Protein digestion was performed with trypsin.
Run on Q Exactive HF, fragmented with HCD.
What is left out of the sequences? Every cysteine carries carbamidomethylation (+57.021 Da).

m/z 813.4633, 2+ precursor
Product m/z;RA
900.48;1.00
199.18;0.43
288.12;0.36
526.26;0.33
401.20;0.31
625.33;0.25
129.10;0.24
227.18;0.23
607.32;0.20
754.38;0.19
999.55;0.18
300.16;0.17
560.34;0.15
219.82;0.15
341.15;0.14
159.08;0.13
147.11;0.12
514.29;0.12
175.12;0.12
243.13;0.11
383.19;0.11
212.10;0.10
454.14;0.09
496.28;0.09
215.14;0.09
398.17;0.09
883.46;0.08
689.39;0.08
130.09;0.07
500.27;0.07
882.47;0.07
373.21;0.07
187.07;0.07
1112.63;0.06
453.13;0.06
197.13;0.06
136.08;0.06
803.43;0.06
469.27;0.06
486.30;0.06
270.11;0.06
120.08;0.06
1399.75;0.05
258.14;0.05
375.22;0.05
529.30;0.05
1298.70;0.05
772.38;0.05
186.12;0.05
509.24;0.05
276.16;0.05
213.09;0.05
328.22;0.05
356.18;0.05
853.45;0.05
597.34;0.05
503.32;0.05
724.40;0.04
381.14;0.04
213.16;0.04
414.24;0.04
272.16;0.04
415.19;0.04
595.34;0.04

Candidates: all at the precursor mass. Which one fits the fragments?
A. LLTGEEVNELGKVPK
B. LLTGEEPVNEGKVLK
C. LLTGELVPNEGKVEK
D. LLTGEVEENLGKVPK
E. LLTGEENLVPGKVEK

Option C: LLTGELVPNEGKVEK. Looking at matched b and y ions, we get 7 for A, 7 for B, 16 for C, 7 for D and 11 for E.

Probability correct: 0.99
Fragment annotation:
147.11 y1 +K
276.16 y2 +E
375.22 y3 +V
503.32 y4 +K
560.34 y5 +G
689.39 y6 +E
803.43 y7 +N
900.48 y8 +P
999.55 y9 +V
500.27 y9(2+)
1112.63 y10 +L
1298.70 y12 +GE
1399.75 y13 +T
227.18 b2 +LL
328.22 b3 +T
514.29 b5 +GE
129.10 y1-H2O
130.09 y1-NH3
258.14 y2-H2O
486.30 y4-NH3
882.47 y8-H2O
883.46 y8-NH3
496.28 b5-H2O
199.18 a2
159.08 internal TG
186.12 internal GK
187.07 internal GE
197.13 internal VP
212.10 internal PN
213.16 internal LV
215.14 internal LT
243.13 internal EL
270.11 internal TGE-H2O
272.16 internal LTG
288.12 internal TGE
300.16 internal GEL
341.15 internal PNE
398.17 internal PNEG
401.20 internal LTGE
414.24 internal EGKV
526.26 internal PNEGK
625.33 internal PNEGKV